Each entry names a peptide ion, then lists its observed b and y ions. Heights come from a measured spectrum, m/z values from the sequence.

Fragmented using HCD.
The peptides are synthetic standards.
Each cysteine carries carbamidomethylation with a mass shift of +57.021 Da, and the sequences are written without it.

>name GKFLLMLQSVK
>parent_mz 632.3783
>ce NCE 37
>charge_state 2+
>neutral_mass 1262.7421
m/z | intensità | assegnazione
--- | --- | ---
147.113 | 430 | y1+
186.124 | 1000 | b2+
246.181 | 160 | y2+
333.192 | 410 | b3+
446.276 | 200 | b4+
461.272 | 280 | y4+
559.360 | 30 | b5+
574.356 | 410 | y5+
690.401 | 70 | b6+
705.396 | 510 | y6+
803.485 | 20 | b7+
818.480 | 660 | y7+
931.565 | 430 | y8+
1078.633 | 330 | y9+

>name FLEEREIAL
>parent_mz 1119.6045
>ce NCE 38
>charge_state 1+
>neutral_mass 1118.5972
m/z | intensità | assegnazione
--- | --- | ---
203.139 | 100 | y2+
261.160 | 1000 | b2+
390.202 | 630 | b3+
519.245 | 270 | b4+
601.367 | 550 | y5+
675.346 | 740 | b5+
730.409 | 890 | y6+
804.389 | 420 | b6+
859.452 | 110 | y7+
917.473 | 150 | b7+
972.536 | 70 | y8+
988.510 | 180 | b8+

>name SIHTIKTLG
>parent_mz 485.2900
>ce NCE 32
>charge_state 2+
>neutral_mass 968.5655
m/z | intensità | assegnazione
--- | --- | ---
189.123 | 300 | y2+
201.123 | 110 | b2+
316.703 | 20 | y6++
338.182 | 390 | b3+
385.232 | 1000 | y7++
391.232 | 80 | b7++
418.266 | 250 | y4+
439.230 | 270 | b4+
441.774 | 20 | y8++
447.774 | 60 | b8++
531.350 | 130 | y5+
552.314 | 110 | b5+
632.398 | 220 | y6+
680.409 | 60 | b6+
769.457 | 180 | y7+
781.457 | 70 | b7+

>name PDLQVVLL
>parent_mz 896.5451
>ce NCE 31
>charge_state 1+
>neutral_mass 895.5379
m/z | intensità | assegnazione
--- | --- | ---
213.087 | 290 | b2+
326.171 | 390 | b3+
454.230 | 1000 | b4+
553.298 | 950 | b5+
652.366 | 420 | b6+
765.451 | 100 | b7+

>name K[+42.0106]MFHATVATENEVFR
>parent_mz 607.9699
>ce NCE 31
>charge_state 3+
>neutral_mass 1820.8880
m/z | intensità | assegnazione
--- | --- | ---
175.119 | 210 | y1+
293.644 | 70 | b4++
322.187 | 300 | y2+
329.163 | 160 | b5++
379.686 | 290 | b6++
421.256 | 370 | y3+
429.221 | 140 | b7++
550.298 | 310 | y4+
586.281 | 70 | b4+
657.318 | 190 | b5+
664.341 | 1000 | y5+
758.365 | 500 | b6+
793.384 | 590 | y6+
857.434 | 390 | b7+
894.432 | 600 | y7+
928.471 | 420 | b8+
965.469 | 470 | y8+

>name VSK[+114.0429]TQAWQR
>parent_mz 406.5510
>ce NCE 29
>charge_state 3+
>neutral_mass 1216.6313
m/z | intensità | assegnazione
--- | --- | ---
175.119 | 390 | y1+
187.108 | 160 | b2+
245.132 | 80 | y3++
303.178 | 590 | y2+
429.246 | 50 | b3+
489.257 | 960 | y3+
516.273 | 40 | y7++
522.267 | 50 | b8++
530.293 | 50 | b4+
559.789 | 50 | y8++
560.294 | 1000 | y4+
688.353 | 340 | y5+
789.400 | 690 | y6+

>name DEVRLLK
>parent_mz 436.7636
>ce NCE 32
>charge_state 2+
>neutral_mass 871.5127
m/z | intensità | assegnazione
--- | --- | ---
147.113 | 830 | y1+
245.077 | 500 | b2+
250.627 | 150 | b4++
260.197 | 160 | y2+
307.169 | 80 | b5++
314.729 | 280 | y5++
373.281 | 50 | y3+
379.250 | 260 | y6++
500.246 | 910 | b4+
529.382 | 360 | y4+
613.330 | 1000 | b5+
628.450 | 900 | y5+
726.414 | 700 | b6+
757.493 | 120 | y6+